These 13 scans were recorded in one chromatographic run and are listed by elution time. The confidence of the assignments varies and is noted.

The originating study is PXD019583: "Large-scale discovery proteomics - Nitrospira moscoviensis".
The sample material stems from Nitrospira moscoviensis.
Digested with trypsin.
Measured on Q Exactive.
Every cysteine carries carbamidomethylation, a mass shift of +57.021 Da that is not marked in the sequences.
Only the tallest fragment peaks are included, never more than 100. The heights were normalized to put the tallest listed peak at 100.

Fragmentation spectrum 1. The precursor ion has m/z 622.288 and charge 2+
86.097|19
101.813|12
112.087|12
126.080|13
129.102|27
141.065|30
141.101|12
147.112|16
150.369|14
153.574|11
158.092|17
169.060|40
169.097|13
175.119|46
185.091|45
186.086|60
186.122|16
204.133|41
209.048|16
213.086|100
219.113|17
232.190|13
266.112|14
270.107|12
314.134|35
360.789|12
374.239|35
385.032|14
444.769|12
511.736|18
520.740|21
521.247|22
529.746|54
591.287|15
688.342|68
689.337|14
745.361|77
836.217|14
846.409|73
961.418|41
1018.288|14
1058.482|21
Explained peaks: y1 +K (147.112); y2 +G (204.133); y4 +GL (374.239); y6 +GC (591.287); y7 +P (688.342); y8 +G (745.361); y9 +T (846.409); y11 +PD (1058.482); y11 2+ (529.746); b2 +AN (186.086); y1-H2O (129.102); y2-H2O (186.122); y11-H2O 2+ (520.740); b2-NH3 (169.060); b3-NH3 (266.112); a2 (158.092); int PD-CO (185.091); int PD (213.086); int PDT (314.134); imm(L/I) (86.097)
ID: ANPDTGPGCGLGK (almost certain)
Neutral mass: 1242.561 Da; Specificity: one end was not made by the enzyme; Order not shown by the fragments: A1-N2, P3-D4, G8-C9, G10-L11

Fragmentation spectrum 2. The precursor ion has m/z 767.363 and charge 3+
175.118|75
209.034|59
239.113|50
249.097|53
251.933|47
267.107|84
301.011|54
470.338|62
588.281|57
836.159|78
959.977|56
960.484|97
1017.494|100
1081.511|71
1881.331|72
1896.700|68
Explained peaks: y1 +R (175.118); y10 2+ (588.281); y20 2+ (1081.511); b2 +HE (267.107); b2-H2O (249.097); a2 (239.113)
ID: HEDGSIGLSLDETSSPDEVRR isolated at M+1 (about even)
Neutral mass: 2299.067 Da (M+1 peak)

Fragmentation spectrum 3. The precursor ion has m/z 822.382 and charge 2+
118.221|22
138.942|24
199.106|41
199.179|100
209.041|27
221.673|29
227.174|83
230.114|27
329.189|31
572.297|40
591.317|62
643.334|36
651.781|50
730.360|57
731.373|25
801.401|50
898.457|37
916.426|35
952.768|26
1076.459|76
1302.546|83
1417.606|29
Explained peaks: y3 +GPR (329.189); y5 +WQ (643.334); y6 +S (730.360); y7 +A (801.401); y8 +D (916.426); y9 +C (1076.459); y11 +PE (1302.546); y11 2+ (651.781); b2 +IL (227.174); a2 (199.179)
ID: ILNPECDASWQGPR isolated at M+1 (almost certain)
Neutral mass: 1642.749 Da (M+1 peak); Order not shown by the fragments: P4-E5, W10-Q11, G12-R14

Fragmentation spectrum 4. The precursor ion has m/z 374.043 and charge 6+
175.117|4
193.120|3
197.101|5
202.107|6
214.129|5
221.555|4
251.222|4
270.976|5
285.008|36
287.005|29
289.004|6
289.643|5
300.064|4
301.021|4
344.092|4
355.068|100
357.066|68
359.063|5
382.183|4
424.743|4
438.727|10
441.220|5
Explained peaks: y1 +R (175.117); y3 +HE (441.220); y4 2+ +H (289.643); y6 2+ +NA (382.183); y7 2+ +L (438.727); b2 +GR (214.129); b2-NH3 (197.101)
ID: GRPIVDHTLLFLLNAHHER isolated at M+1 (highly likely)
Neutral mass: 2238.214 Da (M+1 peak); Order not shown by the fragments: G1-R2, P3-L12, N14-A15, H17-E18

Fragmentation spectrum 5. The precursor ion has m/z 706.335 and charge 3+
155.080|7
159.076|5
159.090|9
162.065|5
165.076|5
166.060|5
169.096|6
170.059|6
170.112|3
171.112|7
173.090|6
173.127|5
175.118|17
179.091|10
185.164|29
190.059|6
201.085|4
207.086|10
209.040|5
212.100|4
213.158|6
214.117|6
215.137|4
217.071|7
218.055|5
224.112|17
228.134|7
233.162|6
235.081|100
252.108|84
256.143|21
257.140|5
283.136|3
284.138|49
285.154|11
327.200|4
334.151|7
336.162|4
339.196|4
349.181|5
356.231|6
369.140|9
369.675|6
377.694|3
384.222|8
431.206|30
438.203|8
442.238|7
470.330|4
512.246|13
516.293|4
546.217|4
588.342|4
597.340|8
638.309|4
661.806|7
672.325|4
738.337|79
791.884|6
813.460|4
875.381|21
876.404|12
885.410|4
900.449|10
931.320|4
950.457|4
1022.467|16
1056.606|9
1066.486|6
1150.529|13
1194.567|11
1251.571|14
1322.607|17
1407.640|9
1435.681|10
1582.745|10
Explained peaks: y1 +R (175.118); y3 +SS (349.181); y4 +Y (512.246); y6 +PE (738.337); y6 2+ (369.675); y7 2+ +H (438.203); y8 +F (1022.467); y9 +Q (1150.529); y10 +T (1251.571); y11 +A (1322.607); y11 2+ (661.806); y12 +L (1435.681); y13 +F (1582.745); y13 2+ (791.884); b2 +NH (252.108); b2-NH3 (235.081); b8-NH3 (950.457); b14-NH3 2+ (876.404); a2 (224.112); int AT-H2O (155.080); int AT (173.090); int PW-CO (256.143); int PW (284.138); int WF (334.151); int PWF (431.206); imm(W) (159.090)
ID: NHPWFLATQFHPEYSSR (almost certain)
Neutral mass: 2115.983 Da; Order not shown by the fragments: N1-H2, P3-W4, P12-E13

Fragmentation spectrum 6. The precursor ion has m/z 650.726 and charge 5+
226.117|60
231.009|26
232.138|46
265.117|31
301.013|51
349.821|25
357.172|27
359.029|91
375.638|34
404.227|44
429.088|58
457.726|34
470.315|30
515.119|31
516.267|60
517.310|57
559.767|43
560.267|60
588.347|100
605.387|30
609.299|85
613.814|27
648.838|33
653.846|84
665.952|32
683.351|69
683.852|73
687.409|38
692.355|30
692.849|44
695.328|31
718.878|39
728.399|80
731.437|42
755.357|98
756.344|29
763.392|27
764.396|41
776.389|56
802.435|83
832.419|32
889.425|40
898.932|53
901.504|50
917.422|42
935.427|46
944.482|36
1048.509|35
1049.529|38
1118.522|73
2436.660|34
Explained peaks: y2 +GR (232.138); y4 +FH (516.267); y7 2+ +NHF (457.726); y9 +GF (1118.522); y9 2+ (559.767); y10 2+ +V (609.299); y12 2+ +YE (755.357); b13 2+ (648.838); b14 2+ +S (692.355); b16 2+ +AA (763.392); y15-NH3 2+ (889.425); b2-NH3 (226.117); b10-NH3 (944.482); b14-H2O 2+ (683.351); b15-H2O 2+ (718.878); y9 2+ 13C (560.267); b14-H2O 2+ 13C (683.852)
ID: NKPGIGGHISTYASAATLYEVGFNHFFHGR isolated at M+1 (highly likely)
Neutral mass: 3248.594 Da (M+1 peak); Order not shown by the fragments: N1-A13, T17-L18, Y19-E20, G22-F23, N24-F26, F27-H28, G29-R30

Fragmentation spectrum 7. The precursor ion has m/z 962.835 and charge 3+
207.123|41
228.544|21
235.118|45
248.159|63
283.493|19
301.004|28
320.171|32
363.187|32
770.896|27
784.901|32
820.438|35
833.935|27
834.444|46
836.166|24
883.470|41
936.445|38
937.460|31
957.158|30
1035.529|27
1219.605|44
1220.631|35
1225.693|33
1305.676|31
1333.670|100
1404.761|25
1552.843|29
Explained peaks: y2 +TK (248.159); y3 +D (363.187); y14 (1552.843); b2 +YR (320.171); b8 (936.445); b9 +V (1035.529); b12 +IGQ (1333.670); b15 2+ +PHV (833.935); b16 2+ +V (883.470); int PH-CO (207.123); int PH (235.118)
ID: YRPGTFVDVIGQPHVVQTLMNAVDTK isolated at M+1 (more likely than not); or YRPGTFVDVIGQPHVVQTLMN[+0.9840]AVDTK (less likely)
Neutral mass: 2885.483 Da (M+1 peak)

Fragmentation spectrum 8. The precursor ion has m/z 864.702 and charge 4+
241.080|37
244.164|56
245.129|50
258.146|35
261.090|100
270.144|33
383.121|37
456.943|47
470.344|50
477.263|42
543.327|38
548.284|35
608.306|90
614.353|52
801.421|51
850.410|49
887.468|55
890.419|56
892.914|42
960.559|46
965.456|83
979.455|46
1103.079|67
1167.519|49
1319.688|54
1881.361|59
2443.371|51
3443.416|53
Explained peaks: y5 (543.327); y6 +A (614.353); y9 +AMA (887.468); b2 +ME (261.090); b13 (1319.688); y16-H2O 2+ (890.419)
ID: MEVTAAHGKPVVVPLKEWTHDLEAMAAAVTPR isolated at M+1 (about even)
Neutral mass: 3454.779 Da (M+1 peak)

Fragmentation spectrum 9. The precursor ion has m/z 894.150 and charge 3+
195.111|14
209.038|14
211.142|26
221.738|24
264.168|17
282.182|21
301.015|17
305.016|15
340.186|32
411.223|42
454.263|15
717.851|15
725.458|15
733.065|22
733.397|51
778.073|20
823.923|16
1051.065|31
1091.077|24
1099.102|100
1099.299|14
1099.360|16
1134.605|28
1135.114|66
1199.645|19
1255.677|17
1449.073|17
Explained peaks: y23 2+ (1099.102); y24 2+ +A (1134.605); y26 2+ +LE (1255.677); b3 +APL (282.182); b4 +E (411.223); b3-H2O (264.168); int PLE (340.186); int PASVV (454.263); y24 2+ 13C (1135.114)
ID: APLEAPPASVVIVGGGAAGFAAAEMLRR isolated at M+2 (about even)
Neutral mass: 2679.428 Da (M+2 peak)

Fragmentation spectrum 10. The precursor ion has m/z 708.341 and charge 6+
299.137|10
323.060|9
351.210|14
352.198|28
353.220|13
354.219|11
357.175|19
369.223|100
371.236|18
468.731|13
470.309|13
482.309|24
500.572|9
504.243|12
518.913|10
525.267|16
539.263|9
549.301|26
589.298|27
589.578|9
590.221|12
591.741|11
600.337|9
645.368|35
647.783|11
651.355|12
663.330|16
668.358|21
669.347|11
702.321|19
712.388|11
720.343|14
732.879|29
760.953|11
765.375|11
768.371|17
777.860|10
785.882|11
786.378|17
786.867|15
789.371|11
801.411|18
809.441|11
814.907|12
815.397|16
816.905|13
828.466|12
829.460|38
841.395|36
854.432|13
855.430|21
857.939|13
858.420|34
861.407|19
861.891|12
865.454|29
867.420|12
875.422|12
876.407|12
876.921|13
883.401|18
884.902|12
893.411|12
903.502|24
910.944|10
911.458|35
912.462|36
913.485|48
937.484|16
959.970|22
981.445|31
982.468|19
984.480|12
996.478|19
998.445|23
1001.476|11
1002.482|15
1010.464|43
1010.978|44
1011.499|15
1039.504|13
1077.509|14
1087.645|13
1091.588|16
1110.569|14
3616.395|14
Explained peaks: y7 (865.454); y11 2+ (668.358); y12 2+ +E (732.879); y14 2+ +SY (857.939); y16 2+ +GF (959.970); b6 (789.371); b7 2+ +F (468.731); b8 2+ +L (525.267); b9 2+ +Q (589.298); b11 2+ +FD (720.343); b13 2+ +NQ (841.395); b14 2+ +A (876.921); y3-H2O (371.236); y17-H2O 2+ (1001.476); b12-H2O 2+ (768.371)
ID: INTHWHFLQFDNQASDGVITGFSYEQSVRPFTMLEK isolated at M+2 (more likely than not); or INTHWHFLQFDNQASDGVITGFSYEQ[+0.9840]SVRPFTMLEK isolated at M+1 (less likely)
Neutral mass: 4244.002 Da (M+2 peak)

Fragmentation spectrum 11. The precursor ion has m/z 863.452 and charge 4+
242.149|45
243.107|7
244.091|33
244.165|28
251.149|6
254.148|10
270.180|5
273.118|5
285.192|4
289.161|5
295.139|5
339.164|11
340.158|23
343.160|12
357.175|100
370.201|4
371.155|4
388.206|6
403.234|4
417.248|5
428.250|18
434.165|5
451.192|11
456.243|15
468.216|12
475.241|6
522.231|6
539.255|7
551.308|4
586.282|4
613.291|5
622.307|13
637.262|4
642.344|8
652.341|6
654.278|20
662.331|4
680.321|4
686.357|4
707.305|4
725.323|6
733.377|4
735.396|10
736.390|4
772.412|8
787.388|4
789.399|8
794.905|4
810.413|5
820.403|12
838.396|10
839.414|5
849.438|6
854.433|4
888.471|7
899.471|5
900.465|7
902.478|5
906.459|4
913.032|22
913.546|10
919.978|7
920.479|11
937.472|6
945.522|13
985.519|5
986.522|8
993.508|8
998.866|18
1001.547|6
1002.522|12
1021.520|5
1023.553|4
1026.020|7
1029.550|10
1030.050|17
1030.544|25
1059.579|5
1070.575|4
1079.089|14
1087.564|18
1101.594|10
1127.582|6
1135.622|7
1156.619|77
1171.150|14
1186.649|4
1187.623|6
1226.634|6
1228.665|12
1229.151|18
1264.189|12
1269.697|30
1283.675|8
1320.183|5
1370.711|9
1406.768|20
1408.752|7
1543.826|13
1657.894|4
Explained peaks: y2 +NR (289.161); y3 +W (475.241); y4 +F (622.307); y5 +L (735.396); y7 +PL (945.522); y8 +N (1059.579); y9 +P (1156.619); y10 +L (1269.697); y11 +H (1406.768); y12 +H (1543.826); y12 2+ (772.412); y17 2+ (1029.550); y18 2+ +V (1079.089); y19 2+ +I (1135.622); y20 2+ +A (1171.150); y21 2+ +D (1228.665); y22 2+ +A (1264.189); y27 3+ (998.866); b2 +IQ (242.149); b3 +D (357.175); b4 +V (456.243); y18-NH3 2+ (1070.575); b3-H2O (339.164); b23-NH3 2+ (1187.623); a4 (428.250); int NQ (243.107); int QD (244.091); int LH (251.149); int VPG (254.148); int PGAN (340.158); int QDV (343.160); int LHH (388.206); int PGANQ (468.216); int PGANQA (539.255); y17 2+ 13C (1030.050); y17 2+ 13C2 (1030.544)
ID: IQDVPGANQADAIVSNSLLHHLPNPLLFWNR isolated at M+1 (more likely than not); or IQDVPGAN[+0.9840]QADAIVSNSLLHHLPNPLLFWNR (less likely); or IQDVPGANQ[+0.9840]ADAIVSNSLLHHLPNPLLFWNR (less likely)
Neutral mass: 3449.779 Da (M+1 peak)

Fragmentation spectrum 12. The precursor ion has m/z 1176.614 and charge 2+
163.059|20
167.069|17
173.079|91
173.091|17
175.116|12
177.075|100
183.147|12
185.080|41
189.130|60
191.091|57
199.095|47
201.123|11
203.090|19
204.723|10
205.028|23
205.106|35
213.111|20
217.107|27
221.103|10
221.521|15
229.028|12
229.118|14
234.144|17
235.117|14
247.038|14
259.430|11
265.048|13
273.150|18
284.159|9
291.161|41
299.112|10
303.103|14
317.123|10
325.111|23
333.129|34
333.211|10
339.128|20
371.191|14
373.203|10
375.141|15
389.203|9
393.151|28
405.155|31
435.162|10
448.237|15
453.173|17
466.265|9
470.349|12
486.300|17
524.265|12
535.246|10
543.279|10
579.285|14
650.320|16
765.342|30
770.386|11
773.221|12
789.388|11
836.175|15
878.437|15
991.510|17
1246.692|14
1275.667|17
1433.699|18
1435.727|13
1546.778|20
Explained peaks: y2 +SK (234.144); y3 +V (333.211); y4 +D (448.237); y5 +M (579.285); y6 +A (650.320); y7 +D (765.342); y8 +L (878.437); y9 +L (991.510); y12 +GVQ (1275.667); b2 +LS (201.123); b4 +ST (389.203); b4-H2O (371.191)
ID: LSSTLATMLASGVQLLDAMDVSK isolated at M+1 (highly likely)
Neutral mass: 2351.213 Da (M+1 peak); Order not shown by the fragments: L1-S2, S3-T4, L5-S11, G12-Q14, S22-K23

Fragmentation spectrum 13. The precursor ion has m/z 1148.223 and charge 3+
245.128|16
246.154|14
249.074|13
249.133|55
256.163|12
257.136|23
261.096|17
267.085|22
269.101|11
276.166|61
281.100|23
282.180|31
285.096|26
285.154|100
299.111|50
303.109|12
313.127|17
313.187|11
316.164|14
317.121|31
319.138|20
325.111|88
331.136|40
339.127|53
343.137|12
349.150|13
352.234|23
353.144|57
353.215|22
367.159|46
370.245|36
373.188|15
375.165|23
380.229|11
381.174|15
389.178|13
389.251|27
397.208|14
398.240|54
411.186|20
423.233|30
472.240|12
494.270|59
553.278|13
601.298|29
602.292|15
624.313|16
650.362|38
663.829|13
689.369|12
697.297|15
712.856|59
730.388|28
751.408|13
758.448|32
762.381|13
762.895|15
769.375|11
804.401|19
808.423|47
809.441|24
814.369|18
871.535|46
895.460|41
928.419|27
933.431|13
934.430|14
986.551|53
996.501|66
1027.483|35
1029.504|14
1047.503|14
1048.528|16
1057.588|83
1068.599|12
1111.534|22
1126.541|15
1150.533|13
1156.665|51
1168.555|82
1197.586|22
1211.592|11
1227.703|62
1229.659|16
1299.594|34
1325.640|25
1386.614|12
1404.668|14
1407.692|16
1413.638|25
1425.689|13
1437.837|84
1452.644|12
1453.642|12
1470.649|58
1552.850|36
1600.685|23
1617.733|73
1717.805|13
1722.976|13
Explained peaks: y2 +TR (276.166); y3 +F (423.233); y4 +A (494.270); y6 +GV (650.362); y7 +T (751.408); y8 +G (808.423); y9 +S (895.460); y10 +T (996.501); y11 +D (1111.534); y12 +G (1168.555); y13 +M (1299.594); y14 +N (1413.638); y15 +G (1470.649); y16 +F (1617.733); b3 +LNG (285.154); b4 +I (398.240); b12 (1211.592); b13 +N (1325.640); y15-H2O (1452.644); y15-NH3 (1453.642); b4-H2O (380.229); b14-NH3 (1407.692); a4 (370.245); int GNM (303.109); int SWG-H2O (313.127); int VNV (313.187); int FGN (319.138); int SWG (331.136)
ID: LNGIPDSWGTAVNVVAMVFGNMGDTSGTGVAFTR isolated at M+1 (almost certain)
Neutral mass: 3441.647 Da (M+1 peak); Order not shown by the fragments: L1-G3, P5-V12, V14-V18, G29-V30, T33-R34